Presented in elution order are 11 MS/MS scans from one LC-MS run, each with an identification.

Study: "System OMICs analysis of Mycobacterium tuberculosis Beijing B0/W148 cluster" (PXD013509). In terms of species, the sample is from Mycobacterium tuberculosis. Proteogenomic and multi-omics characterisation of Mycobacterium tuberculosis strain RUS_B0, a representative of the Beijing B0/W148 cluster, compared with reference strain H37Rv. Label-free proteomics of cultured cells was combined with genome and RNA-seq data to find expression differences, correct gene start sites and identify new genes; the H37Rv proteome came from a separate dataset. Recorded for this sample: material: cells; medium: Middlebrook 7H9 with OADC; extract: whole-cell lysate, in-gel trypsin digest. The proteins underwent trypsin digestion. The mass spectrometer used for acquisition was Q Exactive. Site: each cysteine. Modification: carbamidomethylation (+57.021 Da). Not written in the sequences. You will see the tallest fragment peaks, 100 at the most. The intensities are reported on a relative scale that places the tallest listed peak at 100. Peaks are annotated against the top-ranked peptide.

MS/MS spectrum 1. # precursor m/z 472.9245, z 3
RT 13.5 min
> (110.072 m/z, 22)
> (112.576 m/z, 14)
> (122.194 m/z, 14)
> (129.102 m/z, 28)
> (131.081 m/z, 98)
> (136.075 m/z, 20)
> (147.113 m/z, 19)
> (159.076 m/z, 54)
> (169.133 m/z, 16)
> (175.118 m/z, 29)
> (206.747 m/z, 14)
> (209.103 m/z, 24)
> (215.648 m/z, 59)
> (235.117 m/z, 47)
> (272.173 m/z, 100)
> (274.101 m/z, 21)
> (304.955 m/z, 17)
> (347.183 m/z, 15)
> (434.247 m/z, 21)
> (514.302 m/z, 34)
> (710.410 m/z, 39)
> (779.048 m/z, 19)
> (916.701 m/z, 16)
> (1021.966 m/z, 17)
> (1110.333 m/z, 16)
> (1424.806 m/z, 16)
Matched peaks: 175.118 (y(1) +R), 272.173 (y(2) +P), 514.302 (y(4) +IE), 710.410 (y(6) +PV), 159.076 (b(2) +SA), 274.101 (b(3) +D), 131.081 (a(2)), 209.103 (internal-HA), 235.117 (internal-PH), 434.247 (internal-PHAK), 110.072 (Imm-H)
Leading candidate: SADPHAKPVIEPR
Conf.: 0.99

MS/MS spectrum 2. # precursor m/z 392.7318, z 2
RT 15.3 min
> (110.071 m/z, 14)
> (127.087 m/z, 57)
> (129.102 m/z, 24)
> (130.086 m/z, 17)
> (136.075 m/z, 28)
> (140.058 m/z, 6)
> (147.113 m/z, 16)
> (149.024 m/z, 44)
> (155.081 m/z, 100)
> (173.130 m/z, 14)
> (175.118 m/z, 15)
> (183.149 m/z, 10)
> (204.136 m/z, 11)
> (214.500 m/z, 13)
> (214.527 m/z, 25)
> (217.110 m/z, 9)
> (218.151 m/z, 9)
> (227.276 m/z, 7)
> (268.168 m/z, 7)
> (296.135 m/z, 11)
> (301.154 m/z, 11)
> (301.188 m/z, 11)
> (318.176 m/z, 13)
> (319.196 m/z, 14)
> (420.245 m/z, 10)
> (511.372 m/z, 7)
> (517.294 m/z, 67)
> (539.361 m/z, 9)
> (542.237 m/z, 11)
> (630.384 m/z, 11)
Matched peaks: 147.113 (y(1) +K), 218.151 (y(2) +A), 319.196 (y(3) +T), 420.245 (y(4) +T), 517.294 (y(5) +P), 630.384 (y(6) +L), 155.081 (b(2) +GP), 268.168 (b(3) +L), 129.102 (y(1)-H2O), 130.086 (y(1)-NH3), 301.188 (y(3)-H2O), 127.087 (a(2))
Leading candidate: GPLPTTAK
Conf.: 0.99

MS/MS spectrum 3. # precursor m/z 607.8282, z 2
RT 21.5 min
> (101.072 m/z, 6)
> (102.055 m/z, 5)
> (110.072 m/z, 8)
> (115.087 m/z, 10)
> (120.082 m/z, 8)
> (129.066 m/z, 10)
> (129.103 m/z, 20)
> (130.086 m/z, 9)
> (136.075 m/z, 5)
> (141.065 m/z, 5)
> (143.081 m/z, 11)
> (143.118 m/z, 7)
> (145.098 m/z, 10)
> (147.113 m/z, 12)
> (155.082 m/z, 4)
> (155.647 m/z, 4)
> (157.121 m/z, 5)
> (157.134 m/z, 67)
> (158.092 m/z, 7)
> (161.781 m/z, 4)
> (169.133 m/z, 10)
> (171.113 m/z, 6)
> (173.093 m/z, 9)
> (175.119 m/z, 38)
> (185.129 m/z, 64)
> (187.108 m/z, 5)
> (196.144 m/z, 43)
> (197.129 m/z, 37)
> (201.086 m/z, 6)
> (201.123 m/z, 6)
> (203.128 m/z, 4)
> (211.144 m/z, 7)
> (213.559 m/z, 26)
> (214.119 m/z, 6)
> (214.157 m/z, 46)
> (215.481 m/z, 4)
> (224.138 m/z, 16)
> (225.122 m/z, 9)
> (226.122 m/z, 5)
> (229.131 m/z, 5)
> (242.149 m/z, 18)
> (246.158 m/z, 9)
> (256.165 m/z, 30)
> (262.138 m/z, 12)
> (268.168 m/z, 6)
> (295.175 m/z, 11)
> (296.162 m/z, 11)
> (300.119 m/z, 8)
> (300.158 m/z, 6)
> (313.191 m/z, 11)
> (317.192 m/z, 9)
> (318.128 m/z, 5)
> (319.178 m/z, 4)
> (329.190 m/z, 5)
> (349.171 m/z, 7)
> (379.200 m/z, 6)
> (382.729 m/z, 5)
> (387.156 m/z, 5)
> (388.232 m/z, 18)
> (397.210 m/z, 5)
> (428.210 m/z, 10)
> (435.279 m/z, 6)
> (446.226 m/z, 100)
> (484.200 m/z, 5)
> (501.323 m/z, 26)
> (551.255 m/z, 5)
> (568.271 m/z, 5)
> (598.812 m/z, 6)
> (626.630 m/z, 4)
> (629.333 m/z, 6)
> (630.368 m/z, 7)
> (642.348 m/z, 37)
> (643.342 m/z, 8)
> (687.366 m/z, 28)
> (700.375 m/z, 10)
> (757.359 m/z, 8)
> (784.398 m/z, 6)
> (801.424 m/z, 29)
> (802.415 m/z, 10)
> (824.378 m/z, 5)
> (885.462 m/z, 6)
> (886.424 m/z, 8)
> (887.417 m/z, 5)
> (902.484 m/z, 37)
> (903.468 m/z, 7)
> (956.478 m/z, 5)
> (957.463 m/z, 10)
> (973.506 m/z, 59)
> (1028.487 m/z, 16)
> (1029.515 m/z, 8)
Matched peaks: 175.119 (y(1) +R), 246.158 (y(2) +A), 317.192 (y(3) +A), 388.232 (y(4) +A), 501.323 (y(5) +L), 630.368 (y(6) +E), 687.366 (y(7) +G), 801.424 (y(8) +N), 902.484 (y(9) +T), 973.506 (y(10) +A), 242.149 (b(2) +QL), 313.191 (b(3) +A), 158.092 (y(1)-NH3), 229.131 (y(2)-NH3), 784.398 (y(8)-NH3), 956.478 (y(10)-NH3), 224.138 (b(2)-H2O), 225.122 (b(2)-NH3), 295.175 (b(3)-H2O), 296.162 (b(3)-NH3), 397.210 (b(4)-NH3), 568.271 (b(6)-NH3), 101.072 (a(1)), 214.157 (a(2)), 598.812 (p-H2O^2), 214.119 (internal-AAA), 300.158 (internal-GEL), 102.055 (Imm-E)
Leading candidate: QLATNGELAAAR
Conf.: 0.99
Likely also present: ALAAEDPVPSDK, charge 2, m/z 606.81; its peaks: 147.113 (y(1)), 185.129 (b(2)), 256.165 (b(3)), 262.138 (y(2)), 349.171 (y(3)), 446.226 (y(4)), 642.348 (y(6)), 886.424 (y(8)), 1028.487 (y(10))

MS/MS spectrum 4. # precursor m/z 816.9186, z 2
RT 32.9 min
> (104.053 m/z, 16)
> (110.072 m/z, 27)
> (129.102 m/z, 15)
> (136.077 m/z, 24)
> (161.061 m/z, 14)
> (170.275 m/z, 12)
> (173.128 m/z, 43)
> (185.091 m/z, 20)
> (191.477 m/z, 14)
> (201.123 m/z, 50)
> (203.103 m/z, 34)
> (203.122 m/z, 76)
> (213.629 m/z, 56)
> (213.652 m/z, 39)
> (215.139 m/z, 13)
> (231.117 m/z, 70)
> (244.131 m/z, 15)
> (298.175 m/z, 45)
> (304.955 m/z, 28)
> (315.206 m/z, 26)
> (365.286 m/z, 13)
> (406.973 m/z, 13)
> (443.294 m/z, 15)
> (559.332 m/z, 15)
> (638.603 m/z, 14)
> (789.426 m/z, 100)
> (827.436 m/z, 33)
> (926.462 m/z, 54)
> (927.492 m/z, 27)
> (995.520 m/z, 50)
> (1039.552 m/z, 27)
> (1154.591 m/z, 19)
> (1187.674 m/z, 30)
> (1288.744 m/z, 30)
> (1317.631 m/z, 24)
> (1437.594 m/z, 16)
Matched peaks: 789.426 (y(8)), 926.462 (y(9) +H), 1039.552 (y(10) +L), 1154.591 (y(11) +D), 1317.631 (y(12) +Y), 203.103 (b(2) +TT), 185.091 (b(2)-H2O), 298.175 (b(3)-H2O), 110.072 (Imm-H), 136.077 (Imm-Y)
Leading candidate: TTIYDLHGASQGITR
Conf.: 0.90

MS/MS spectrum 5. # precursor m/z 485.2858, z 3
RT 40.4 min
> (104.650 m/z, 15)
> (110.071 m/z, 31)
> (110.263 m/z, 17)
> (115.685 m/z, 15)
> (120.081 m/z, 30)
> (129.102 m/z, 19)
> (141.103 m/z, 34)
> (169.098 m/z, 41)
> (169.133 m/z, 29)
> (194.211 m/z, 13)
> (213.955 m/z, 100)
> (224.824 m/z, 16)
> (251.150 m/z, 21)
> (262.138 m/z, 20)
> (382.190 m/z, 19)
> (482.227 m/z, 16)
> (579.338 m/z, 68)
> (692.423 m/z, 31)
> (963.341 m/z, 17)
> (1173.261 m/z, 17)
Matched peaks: 579.338 (y(5)), 692.423 (y(6) +L), 169.098 (b(2) +AP), 141.103 (a(2)), 251.150 (internal-HL), 382.190 (internal-PFH), 110.071 (Imm-H), 120.081 (Imm-F)
Leading candidate: APVPFHLLPHVAR
Conf.: 0.90

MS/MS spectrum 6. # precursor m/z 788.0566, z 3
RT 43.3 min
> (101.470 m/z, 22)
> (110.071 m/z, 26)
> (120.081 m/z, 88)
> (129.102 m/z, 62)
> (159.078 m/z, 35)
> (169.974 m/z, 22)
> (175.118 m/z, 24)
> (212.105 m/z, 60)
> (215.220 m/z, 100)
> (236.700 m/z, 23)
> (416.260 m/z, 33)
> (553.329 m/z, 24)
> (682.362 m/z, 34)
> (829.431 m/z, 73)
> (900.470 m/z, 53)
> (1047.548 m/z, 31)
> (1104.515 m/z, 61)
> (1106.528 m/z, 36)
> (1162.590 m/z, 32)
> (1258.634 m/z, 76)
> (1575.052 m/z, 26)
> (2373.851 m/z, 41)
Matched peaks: 175.118 (y(1) +R), 416.260 (y(4) +AAV), 553.329 (y(5) +H), 682.362 (y(6) +E), 829.431 (y(7) +F), 900.470 (y(8) +A), 1047.548 (y(9) +F), 1258.634 (y(11) +PN), 1104.515 (b(12)), 159.078 (internal-TG), 212.105 (internal-PN), 110.071 (Imm-H), 120.081 (Imm-F)
Leading candidate: KPGETGGTFSAAPNFAFEHAAVR
Conf.: 0.90

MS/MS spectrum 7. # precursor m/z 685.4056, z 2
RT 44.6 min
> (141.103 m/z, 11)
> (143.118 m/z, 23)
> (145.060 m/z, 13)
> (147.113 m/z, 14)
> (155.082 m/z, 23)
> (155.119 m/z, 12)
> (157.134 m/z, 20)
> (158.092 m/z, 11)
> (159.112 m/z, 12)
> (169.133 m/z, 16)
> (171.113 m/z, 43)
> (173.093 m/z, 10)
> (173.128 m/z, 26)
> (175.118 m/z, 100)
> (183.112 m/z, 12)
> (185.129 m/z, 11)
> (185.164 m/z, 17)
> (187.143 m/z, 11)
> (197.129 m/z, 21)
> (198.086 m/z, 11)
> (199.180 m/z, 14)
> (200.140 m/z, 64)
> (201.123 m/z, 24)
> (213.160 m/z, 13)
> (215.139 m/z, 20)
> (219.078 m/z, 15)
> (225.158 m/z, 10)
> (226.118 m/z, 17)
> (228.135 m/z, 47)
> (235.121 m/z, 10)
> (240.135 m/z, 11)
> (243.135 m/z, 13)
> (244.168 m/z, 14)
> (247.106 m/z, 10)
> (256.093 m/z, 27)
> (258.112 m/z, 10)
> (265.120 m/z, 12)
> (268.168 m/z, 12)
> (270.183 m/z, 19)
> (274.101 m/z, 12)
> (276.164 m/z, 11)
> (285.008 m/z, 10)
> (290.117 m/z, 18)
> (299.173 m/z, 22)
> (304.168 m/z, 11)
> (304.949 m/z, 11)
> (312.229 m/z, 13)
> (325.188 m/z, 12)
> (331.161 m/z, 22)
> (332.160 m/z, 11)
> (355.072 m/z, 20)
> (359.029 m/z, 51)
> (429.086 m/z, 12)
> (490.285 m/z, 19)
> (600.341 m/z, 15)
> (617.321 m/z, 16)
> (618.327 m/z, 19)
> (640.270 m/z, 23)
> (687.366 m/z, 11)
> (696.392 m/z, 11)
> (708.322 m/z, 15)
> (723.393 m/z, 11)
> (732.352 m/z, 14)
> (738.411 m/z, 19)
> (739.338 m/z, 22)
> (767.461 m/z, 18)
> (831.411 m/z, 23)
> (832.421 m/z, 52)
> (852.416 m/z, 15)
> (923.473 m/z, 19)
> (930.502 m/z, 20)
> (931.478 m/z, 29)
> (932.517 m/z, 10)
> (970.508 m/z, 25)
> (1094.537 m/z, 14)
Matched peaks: 175.118 (y(1) +R), 490.285 (y(4) +PFA), 171.113 (b(2) +VA), 270.183 (b(3) +V), 767.461 (b(8)), 158.092 (y(1)-NH3), 970.508 (y(9)-NH3), 143.118 (a(2))
Leading candidate: VAVLGGNRIPFAR
Conf.: 0.90

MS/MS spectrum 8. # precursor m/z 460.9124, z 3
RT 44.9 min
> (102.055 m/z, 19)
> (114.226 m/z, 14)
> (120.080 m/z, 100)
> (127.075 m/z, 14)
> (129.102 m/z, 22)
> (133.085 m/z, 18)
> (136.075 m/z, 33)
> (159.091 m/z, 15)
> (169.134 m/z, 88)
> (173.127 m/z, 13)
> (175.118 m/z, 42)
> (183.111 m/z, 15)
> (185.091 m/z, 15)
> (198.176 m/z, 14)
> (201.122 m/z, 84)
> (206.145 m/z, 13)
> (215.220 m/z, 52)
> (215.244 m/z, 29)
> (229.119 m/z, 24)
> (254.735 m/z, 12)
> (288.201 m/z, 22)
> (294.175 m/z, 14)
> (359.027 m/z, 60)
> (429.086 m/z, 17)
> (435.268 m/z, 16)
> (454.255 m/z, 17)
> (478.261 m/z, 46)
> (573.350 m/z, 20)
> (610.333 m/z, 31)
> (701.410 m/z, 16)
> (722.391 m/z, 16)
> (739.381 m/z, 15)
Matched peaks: 175.118 (y(1) +R), 454.255 (y(4) +AAH), 610.333 (y(6) +GV), 739.381 (y(7) +E), 229.119 (b(2) +DL), 201.122 (a(2)), 102.055 (Imm-E)
Leading candidate: DLAASLAEGVAAHR
Conf.: 0.90

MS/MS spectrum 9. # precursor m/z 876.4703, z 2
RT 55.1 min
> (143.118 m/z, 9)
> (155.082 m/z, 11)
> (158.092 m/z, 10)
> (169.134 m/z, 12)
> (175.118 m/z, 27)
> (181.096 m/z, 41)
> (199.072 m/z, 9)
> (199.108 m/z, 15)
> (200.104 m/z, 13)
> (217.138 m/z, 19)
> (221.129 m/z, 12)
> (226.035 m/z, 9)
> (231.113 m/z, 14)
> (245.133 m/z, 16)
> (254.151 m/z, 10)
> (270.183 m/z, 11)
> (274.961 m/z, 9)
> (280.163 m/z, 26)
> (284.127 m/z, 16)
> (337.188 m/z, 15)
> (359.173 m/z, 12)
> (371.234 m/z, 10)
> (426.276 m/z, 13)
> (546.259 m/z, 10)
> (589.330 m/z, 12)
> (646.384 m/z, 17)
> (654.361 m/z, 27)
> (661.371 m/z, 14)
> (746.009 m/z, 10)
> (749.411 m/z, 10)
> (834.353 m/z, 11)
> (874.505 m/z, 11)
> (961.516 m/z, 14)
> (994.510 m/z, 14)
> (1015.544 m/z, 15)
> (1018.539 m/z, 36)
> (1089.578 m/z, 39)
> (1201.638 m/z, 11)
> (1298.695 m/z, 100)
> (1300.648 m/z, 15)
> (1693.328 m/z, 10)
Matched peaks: 175.118 (y(1) +R), 371.234 (y(3) +PV), 654.361 (y(6) +PGE), 1015.544 (y(9) +VYV), 1201.638 (y(11) +GE), 1298.695 (y(12) +P), 254.151 (b(3) +GVP), 158.092 (y(1)-NH3), 337.188 (b(4)-H2O), 284.127 (internal-PGE), 546.259 (internal-PGEVY)
Leading candidate: GVPTVPGEVYVPGEPVR
Conf.: 0.90

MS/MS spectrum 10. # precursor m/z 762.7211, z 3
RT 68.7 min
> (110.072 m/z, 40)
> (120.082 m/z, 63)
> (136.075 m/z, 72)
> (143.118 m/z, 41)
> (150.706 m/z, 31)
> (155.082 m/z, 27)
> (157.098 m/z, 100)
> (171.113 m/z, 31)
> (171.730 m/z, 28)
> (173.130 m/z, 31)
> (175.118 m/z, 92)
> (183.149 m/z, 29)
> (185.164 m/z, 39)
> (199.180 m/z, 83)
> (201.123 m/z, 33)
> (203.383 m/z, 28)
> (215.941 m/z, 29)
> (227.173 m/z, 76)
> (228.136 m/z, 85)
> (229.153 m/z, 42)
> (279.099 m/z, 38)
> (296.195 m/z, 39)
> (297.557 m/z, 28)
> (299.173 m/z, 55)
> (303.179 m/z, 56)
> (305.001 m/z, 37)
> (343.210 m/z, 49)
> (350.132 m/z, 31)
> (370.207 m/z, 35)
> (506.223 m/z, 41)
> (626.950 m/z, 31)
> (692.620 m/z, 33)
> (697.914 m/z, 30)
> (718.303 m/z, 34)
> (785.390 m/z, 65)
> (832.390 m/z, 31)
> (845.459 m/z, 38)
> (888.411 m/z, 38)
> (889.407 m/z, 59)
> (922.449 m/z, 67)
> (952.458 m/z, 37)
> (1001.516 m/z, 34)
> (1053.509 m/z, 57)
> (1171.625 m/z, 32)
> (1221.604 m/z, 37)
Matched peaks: 175.118 (y(1) +R), 343.210 (y(3) +PA), 785.390 (y(7)), 922.449 (y(8) +H), 1221.604 (y(11) +DAI), 157.098 (b(2) +VG), 228.136 (b(3) +A), 506.223 (b(5) +YD), 350.132 (internal-AYD), 110.072 (Imm-H), 120.082 (Imm-F), 136.075 (Imm-Y)
Leading candidate: VGAYDVITVFDAIHDQAQPAR
Conf.: 0.90

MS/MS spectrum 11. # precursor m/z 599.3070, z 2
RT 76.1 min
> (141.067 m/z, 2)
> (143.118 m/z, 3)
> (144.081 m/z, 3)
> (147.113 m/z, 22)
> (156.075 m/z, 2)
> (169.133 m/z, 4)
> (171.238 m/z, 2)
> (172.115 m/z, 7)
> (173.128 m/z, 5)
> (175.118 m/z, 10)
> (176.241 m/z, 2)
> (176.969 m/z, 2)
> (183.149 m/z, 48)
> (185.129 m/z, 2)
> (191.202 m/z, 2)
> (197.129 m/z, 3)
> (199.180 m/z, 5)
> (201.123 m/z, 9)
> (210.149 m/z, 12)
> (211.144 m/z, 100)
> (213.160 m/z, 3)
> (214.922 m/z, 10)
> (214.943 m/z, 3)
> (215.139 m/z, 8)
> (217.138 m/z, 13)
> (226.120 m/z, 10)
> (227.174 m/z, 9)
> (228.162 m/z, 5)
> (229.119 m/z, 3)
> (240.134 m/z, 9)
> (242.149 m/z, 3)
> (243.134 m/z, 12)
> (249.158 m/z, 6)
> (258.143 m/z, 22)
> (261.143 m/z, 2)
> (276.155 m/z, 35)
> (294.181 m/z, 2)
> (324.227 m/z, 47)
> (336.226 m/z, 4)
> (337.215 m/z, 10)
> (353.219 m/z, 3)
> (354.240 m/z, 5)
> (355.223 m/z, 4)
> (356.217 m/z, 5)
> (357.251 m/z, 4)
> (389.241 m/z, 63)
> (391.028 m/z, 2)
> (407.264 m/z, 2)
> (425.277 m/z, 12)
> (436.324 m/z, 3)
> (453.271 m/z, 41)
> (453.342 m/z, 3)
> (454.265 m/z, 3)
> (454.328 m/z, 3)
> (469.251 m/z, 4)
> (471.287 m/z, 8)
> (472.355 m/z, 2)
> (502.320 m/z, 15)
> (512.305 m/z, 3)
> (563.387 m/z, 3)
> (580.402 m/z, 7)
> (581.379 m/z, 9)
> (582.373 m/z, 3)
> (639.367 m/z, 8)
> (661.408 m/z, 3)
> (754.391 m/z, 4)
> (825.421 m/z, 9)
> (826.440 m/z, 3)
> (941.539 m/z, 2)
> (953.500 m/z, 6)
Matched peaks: 175.118 (y(1) +R), 469.251 (y(3) +FF), 639.367 (y(5) +GI), 754.391 (y(6) +D), 825.421 (y(7) +A), 953.500 (y(8) +Q), 217.138 (a(2))
Leading candidate: MLQADGIFFR
Conf.: 0.90